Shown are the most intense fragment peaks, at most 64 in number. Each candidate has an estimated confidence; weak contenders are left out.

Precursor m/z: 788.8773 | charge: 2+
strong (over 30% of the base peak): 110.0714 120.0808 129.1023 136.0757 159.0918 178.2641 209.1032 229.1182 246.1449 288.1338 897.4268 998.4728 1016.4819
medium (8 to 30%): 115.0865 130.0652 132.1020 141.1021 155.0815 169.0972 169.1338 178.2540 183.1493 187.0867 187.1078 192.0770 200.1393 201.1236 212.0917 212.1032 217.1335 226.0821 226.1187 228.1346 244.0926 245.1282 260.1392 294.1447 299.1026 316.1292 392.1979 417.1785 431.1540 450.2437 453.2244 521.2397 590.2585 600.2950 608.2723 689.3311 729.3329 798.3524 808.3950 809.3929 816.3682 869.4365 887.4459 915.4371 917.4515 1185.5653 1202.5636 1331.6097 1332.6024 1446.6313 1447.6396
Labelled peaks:
y_1 +L: 132.1020
y_2 +N: 246.1449
b_2 +AH: 209.1032
b_4 +PF: 453.2244
b_5 +F: 600.2950
b_6 +E: 729.3329
b_7 +S: 816.3682
b_8 +V: 915.4371
b_9 +T: 1016.4819
b_10 +W: 1202.5636
b_11 +E: 1331.6097
y_2-H2O: 228.1346
y_2-NH3: 229.1182
b_7-H2O: 798.3524
b_8-H2O: 897.4268
b_9-H2O: 998.4728
a_8: 887.4459
int. SV-H2O: 169.0972
int. SV: 187.1078
int. VT: 201.1236
int. PF-CO: 217.1335
int. EN-H2O: 226.0821
int. EN: 244.0926
int. PF: 245.1282
int. TW-CO: 260.1392
int. TW: 288.1338
int. WE: 316.1292
int. PFF: 392.1979
int. TWE: 417.1785
int. PFFE: 521.2397
int. PFFES: 608.2723
imm H: 110.0714
imm F: 120.0808
imm W: 159.0918
b_11 13C: 1332.6024
Candidate: AHPFFESVTWENL (high, 99%)
Theoretical neutral mass: 1575.7358 Da
Error: +2.7 ppm
Matched intensity: 64%
Order not shown by the fragments: A1-H2, P3-F4

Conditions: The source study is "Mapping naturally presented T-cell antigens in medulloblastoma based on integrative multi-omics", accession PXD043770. Origin (species): Homo sapiens. Take into account that no protease digestion was applied to these peptides. Which instrument and fragmentation? Orbitrap Fusion Lumos and HCD.